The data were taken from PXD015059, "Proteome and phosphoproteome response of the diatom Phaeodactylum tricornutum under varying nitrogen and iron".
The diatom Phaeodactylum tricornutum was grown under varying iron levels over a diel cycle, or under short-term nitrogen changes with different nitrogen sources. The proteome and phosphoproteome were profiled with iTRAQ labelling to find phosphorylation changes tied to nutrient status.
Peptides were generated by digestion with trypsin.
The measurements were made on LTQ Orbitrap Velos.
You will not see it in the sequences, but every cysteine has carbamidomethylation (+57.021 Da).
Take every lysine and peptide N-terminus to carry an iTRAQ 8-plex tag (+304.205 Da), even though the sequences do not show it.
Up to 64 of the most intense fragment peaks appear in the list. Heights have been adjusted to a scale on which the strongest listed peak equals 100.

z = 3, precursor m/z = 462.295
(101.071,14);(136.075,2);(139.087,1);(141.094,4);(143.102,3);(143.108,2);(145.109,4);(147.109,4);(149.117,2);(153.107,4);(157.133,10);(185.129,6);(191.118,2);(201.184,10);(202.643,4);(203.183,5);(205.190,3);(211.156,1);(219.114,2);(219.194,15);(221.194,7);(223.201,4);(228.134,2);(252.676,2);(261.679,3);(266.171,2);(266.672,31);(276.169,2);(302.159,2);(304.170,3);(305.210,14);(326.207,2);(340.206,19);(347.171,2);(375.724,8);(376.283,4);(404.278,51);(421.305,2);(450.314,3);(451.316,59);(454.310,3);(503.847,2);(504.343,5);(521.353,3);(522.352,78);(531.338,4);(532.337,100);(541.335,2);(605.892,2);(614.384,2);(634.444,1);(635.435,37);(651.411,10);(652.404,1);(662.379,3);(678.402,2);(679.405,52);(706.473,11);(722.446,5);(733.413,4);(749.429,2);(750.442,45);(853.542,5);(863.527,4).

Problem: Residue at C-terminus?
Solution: Lysine (K).

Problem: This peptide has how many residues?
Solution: Residue count: 7.

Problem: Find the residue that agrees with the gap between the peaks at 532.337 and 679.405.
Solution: A residue mass of 147.068, that of phenylalanine (F), matches the observed gap of 147.068.

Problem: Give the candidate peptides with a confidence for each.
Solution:
- VQFALAK, 0.99

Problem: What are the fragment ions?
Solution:
451.316,y1
522.352,y2
261.679,y2^2+
635.435,y3
706.473,y4
853.542,y5
404.278,b1
532.337,b2
679.405,b3
750.442,b4
863.527,b5
662.379,b3-NH3
733.413,b4-NH3
376.283,a1
504.343,a2
651.411,a3
722.446,a4
157.133,AL-CO internal
185.129,AL internal
191.118,FA-CO internal
219.114,FA internal
347.171,QFA internal
101.071,imm(Q)
305.210,cleaved tag

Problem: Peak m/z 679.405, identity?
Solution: The identity of the m/z 679.405 peak is b3: the first 3 residues (VQF), charge 1+.

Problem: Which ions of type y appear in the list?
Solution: y1, y2, y3, y4 and y5.

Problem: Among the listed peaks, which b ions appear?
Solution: b1, b2, b3, b4 and b5.